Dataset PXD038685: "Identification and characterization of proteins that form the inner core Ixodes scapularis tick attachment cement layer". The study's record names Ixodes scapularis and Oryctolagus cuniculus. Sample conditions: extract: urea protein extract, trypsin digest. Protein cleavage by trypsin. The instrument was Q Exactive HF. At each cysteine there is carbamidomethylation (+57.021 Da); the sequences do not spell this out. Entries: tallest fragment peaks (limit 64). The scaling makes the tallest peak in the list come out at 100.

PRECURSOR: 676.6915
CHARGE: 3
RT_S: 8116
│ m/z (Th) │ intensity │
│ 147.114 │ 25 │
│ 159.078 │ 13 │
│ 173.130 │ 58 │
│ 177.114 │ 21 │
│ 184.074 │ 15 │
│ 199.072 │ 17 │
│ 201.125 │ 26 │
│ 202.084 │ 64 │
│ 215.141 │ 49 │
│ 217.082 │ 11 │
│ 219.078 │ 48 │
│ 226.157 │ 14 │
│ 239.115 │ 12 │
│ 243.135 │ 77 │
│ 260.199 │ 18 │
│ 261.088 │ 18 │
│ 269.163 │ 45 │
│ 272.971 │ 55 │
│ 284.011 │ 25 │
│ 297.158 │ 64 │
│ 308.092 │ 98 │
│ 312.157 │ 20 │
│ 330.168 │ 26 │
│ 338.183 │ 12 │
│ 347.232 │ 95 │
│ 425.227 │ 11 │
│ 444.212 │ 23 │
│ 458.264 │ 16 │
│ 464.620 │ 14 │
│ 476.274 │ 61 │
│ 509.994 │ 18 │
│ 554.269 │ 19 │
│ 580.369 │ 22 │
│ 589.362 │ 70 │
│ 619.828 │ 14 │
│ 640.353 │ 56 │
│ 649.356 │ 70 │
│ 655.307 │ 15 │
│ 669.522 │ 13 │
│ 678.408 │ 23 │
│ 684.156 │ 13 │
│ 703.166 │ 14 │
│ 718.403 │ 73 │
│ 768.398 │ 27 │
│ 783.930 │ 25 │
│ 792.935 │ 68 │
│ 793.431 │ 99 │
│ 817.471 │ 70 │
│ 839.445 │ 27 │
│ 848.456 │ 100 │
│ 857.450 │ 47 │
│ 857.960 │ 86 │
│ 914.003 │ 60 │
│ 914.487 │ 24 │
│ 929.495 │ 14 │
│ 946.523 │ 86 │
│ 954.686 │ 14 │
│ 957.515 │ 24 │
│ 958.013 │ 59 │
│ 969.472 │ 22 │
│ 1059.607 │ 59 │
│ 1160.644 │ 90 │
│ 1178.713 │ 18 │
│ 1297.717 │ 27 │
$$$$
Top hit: [Carbamyl]-ASLESSLHTLEVEIESLK [likely]
What each peak is:
147.114,y1
173.130,SL-CO internal
184.074,b2-H2O
199.072,ES-H2O internal
201.125,SL internal
202.084,b2
215.141,TL internal
217.082,ES internal
239.115,HT internal
243.135,LE internal
260.199,y2
297.158,b3-H2O
312.157,SLE-H2O internal
330.168,SLE internal
338.183,SLH internal
347.232,y3
444.212,b4
458.264,y4-H2O
476.274,y4
589.362,y5
640.353,y11-H2O^2+
649.356,y11^2+
718.403,y6
783.930,y14-H2O^2+
792.935,y14^2+
793.431,y14^2+ 13C
817.471,y7
848.456,y15-H2O^2+
857.450,y15^2+
914.003,y16^2+
929.495,y8-NH3
946.523,y8
957.515,y17^2+
969.472,b9
1059.607,y9
1160.644,y10
1297.717,y11